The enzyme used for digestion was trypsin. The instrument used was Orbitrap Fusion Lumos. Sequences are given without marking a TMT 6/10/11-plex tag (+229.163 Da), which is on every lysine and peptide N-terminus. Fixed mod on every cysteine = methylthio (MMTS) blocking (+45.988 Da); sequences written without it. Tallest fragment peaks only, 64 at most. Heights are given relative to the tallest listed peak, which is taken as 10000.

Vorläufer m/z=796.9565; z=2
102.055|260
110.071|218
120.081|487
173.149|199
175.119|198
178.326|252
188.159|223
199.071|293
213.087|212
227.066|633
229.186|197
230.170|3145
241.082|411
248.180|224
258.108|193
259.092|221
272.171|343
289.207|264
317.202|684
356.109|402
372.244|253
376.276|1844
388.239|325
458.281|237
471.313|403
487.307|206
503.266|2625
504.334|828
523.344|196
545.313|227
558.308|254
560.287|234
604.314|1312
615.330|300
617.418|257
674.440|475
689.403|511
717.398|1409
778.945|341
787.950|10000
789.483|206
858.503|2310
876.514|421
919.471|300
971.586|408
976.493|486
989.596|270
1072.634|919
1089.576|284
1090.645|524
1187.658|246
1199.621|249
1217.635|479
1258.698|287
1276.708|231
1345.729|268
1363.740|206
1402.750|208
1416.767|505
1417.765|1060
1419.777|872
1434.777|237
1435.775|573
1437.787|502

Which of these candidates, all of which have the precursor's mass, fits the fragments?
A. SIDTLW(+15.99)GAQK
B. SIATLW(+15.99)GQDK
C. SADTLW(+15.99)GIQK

C, sequence SADTLW(+15.99)GIQK. Match counts for b and y ions: 7 for A, 4 for B and 17 for C.

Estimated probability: 90%
Fragment ions:
y1: 376.276
y2: 504.334
y3: 617.418
y4: 674.440
y5: 876.514
y6: 989.596
y7: 1090.645
y9: 1276.708
b1: 317.202
b2: 388.239
b3: 503.266
b4: 604.314
b5: 717.398
b6: 919.471
b7: 976.493
b8: 1089.576
b9: 1217.635
y2-17: 487.307
y7-18: 1072.634
y8-18: 1187.658
y9-18: 1258.698
b9-18: 1199.621
a1: 289.207
a5: 689.403
prec-18^2: 787.950
whole tag: 230.170